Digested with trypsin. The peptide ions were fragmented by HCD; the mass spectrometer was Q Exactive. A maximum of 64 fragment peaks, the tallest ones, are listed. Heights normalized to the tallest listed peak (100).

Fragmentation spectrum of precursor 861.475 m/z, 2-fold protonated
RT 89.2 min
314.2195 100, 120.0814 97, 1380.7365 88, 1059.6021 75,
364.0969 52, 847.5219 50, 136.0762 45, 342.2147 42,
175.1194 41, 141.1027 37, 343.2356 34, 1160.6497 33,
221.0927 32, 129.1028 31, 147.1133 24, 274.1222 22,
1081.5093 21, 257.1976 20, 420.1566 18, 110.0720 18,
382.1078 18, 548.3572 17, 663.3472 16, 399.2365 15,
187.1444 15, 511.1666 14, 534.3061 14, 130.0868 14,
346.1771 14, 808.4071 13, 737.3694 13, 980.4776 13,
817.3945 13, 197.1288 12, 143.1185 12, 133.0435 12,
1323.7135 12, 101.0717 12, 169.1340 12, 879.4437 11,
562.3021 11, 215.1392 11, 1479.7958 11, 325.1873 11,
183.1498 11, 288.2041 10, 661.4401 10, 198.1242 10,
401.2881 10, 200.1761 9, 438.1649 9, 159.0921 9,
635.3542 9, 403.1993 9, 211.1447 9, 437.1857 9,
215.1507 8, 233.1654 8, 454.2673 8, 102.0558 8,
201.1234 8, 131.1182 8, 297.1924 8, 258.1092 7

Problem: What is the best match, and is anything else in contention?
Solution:
1. K(+114.04)VGYTPDWIFLLR | 99%

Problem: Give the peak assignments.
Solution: 120.0814 = imm(F), 136.0762 = imm(Y), 159.0921 = imm(W), 175.1194 = y1, 215.1507 = a1, 221.0927 = internal GY, 288.2041 = y2, 314.2195 = a2, 325.1873 = b2-NH3, 342.2147 = b2, 399.2365 = b3, 401.2881 = y3, 534.3061 = a4, 548.3572 = y4, 562.3021 = b4, 635.3542 = a5, 661.4401 = y5, 663.3472 = b5, 847.5219 = y6, 1059.6021 = y8, 1160.6497 = y9, 1323.7135 = y10, 1380.7365 = y11, 1479.7958 = y12

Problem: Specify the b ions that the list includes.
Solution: b2, b3, b4 and b5.

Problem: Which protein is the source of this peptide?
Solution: Clathrin heavy chain 2 (CLTCL1, P53675), residues 507 to 519; the same sequence is also encoded elsewhere (other genes: 1).

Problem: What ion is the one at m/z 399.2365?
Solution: The signal at m/z 399.2365 is annotated b3: the first 3 residues (KVG), charge 1+.

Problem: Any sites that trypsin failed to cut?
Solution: None.